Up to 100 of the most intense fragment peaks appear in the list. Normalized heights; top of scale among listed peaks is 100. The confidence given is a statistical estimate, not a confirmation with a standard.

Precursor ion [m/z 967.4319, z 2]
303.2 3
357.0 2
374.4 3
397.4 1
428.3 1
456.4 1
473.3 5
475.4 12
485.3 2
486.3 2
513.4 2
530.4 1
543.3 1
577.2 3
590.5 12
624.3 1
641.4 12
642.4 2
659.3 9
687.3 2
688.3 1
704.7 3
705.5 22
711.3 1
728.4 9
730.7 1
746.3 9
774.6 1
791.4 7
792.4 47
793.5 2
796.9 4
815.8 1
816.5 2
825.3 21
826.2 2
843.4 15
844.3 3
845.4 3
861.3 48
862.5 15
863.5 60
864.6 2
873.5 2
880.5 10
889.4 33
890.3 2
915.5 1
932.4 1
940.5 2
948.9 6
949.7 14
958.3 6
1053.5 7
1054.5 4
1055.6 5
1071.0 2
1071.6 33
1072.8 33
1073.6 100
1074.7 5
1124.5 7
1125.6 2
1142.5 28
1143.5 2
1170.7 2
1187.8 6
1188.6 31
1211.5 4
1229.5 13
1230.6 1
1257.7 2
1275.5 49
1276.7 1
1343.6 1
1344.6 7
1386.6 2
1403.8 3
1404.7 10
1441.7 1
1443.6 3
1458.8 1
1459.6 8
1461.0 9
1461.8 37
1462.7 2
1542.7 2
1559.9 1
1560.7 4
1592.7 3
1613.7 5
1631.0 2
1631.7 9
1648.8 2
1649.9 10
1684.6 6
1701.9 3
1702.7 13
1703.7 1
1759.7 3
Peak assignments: 303.2 y3, 374.4 y4, 475.4 y5, 590.5 y6, 705.5 y7, 792.4 y8, 863.5 y9, 1073.6 y11, 1188.6 y12, 1275.5 y13, 1404.7 y14, 1461.8 y15, 1592.7 y16, 796.9 y16^2, 1649.9 y17, 825.3 y17^2, 889.4 y18^2, 473.3 b5, 659.3 b7, 746.3 b8, 861.3 b9, 1071.6 b11, 1142.5 b12, 1229.5 b13, 1344.6 b14, 1459.6 b15, 1560.7 b16, 1631.7 b17, 1702.7 b18, 687.3 y7-18, 1055.6 y11-18, 1443.6 y15-18, 880.5 y18-18^2, 513.4 b6-17, 641.4 b7-18, 728.4 b8-18, 843.4 b9-18, 940.5 b10-18, 1053.5 b11-18, 1124.5 b12-18, 1211.5 b13-18, 1542.7 b16-18, 1613.7 b17-18, 793.5 y8 M+1, 862.5 b9 M+1, 864.6 y9 M+1, 1074.7 y11 M+1, 1143.5 b12 M+1, 1230.6 b13 M+1, 1462.7 y15 M+1, 1703.7 b18 M+1
Possible peptides:
#1 GVQGMGESDPIASN[Deamidated]DTAAGR, 99%
Error: +0.5 ppm | Matched intensity: 82% | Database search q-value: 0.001 | Precursor neutral mass: 1932.849 Da | Stretches of unproven order: G1-V2, P10-I11, G19-R20

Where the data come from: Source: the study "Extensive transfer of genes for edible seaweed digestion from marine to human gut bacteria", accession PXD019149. This one is from Bacteroides thetaiotaomicron. The sample: strain: 3731. Digestion protease: trypsin. MS instrument: LTQ Orbitrap Classic | fragmentation: CID. The fragment scans are low resolution (about ±0.5 m/z).